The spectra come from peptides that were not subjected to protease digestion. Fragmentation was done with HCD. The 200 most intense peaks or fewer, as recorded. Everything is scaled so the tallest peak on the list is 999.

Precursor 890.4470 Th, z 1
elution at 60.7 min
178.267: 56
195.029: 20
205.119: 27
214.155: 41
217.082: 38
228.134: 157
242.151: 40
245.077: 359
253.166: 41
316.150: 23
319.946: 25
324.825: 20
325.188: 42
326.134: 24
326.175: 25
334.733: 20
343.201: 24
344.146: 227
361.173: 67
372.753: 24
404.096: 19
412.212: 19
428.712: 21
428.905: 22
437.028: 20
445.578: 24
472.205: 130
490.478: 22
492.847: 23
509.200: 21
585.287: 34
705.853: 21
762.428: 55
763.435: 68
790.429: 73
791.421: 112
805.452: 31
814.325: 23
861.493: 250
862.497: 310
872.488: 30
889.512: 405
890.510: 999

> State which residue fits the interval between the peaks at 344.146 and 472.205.
Gap of 128.059 observed, consistent with residue mass 128.059 for glutamine (Q).

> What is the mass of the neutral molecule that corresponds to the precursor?
The m/z less the proton mass (1.00728), all multiplied by 1, is 889.440 Da.

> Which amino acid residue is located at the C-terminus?
Valine, written V.

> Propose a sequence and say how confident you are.
DEVQITSV 98%

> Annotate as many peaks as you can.
205.119 y(2); 217.082 a(2); 245.077 b(2); 316.150 a(3); 325.188 internal-QIT-H2O; 343.201 internal-QIT; 344.146 b(3); 472.205 b(4); 585.287 b(5)

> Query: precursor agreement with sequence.
We calculate m/z 890.4466, so the error is +0.5 ppm.

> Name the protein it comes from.
REST corepressor 2 (RCOR2, Q8IZ40), residues 418 to 425.

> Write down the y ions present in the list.
y2.

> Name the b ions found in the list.
b2, b3, b4 and b5.